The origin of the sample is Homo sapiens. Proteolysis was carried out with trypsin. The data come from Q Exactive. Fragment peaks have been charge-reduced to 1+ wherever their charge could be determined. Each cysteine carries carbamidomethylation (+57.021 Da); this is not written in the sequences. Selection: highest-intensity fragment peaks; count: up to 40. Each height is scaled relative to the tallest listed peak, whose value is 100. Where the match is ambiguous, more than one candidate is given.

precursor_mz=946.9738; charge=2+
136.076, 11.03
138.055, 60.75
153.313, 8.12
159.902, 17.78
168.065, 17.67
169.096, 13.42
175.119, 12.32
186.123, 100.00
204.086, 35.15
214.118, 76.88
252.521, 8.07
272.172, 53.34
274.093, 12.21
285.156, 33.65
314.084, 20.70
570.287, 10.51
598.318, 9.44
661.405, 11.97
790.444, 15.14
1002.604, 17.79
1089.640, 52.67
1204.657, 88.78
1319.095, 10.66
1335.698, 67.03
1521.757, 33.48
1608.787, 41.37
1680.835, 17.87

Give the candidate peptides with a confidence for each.
NVASGEMN[Deamidated]SVLEILYPR
Confidence in the match: 99%
Other contenders: none

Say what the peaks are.
136.076 imm Y, 175.119 y1, 186.123 a2, 214.118 b2, 272.172 y2, 285.156 b3, 661.405 y5, 790.444 y6, 1002.604 y8, 1089.640 y9, 1204.657 y10, 1335.698 y11, 1521.757 y13, 1608.787 y14

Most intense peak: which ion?
m/z 186.123 is due to a2, that is, the first 2 residues (NV), charge 1+, minus CO.